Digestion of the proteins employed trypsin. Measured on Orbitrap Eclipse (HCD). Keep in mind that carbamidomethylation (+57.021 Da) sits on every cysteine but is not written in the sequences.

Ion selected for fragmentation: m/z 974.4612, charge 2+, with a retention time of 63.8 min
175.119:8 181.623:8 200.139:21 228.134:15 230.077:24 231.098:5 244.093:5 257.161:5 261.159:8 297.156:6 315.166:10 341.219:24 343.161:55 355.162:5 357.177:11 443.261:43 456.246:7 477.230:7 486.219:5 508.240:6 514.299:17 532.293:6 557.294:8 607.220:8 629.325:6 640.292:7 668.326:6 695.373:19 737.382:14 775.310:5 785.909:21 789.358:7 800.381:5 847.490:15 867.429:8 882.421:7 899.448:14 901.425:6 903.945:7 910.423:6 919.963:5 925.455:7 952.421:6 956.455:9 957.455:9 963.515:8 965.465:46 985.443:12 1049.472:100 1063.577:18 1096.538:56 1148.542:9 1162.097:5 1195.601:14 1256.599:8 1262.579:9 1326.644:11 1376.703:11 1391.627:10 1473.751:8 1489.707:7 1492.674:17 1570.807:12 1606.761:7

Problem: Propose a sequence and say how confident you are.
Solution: {"NDLLTENVPYCDAPAQK": "secure"}

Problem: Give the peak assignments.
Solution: 443.261 is y4, 514.299 is y5, 629.325 is y6, 789.358 is y7, 952.421 is y8, 1049.472 is y9, 1148.542 is y10, 1262.579 is y11, 1391.627 is y12, 1492.674 is y13, 230.077 is b2, 343.161 is b3, 456.246 is b4, 557.294 is b5, 800.381 is b7, 899.448 is b8, 257.161 is y2-18, 668.326 is b6-18, 882.421 is b8-17, 315.166 is a3, 231.098 is internal TE, 244.093 is internal EN, 297.156 is internal PAQ, 355.162 is internal DAPA, 607.220 is internal PYCDA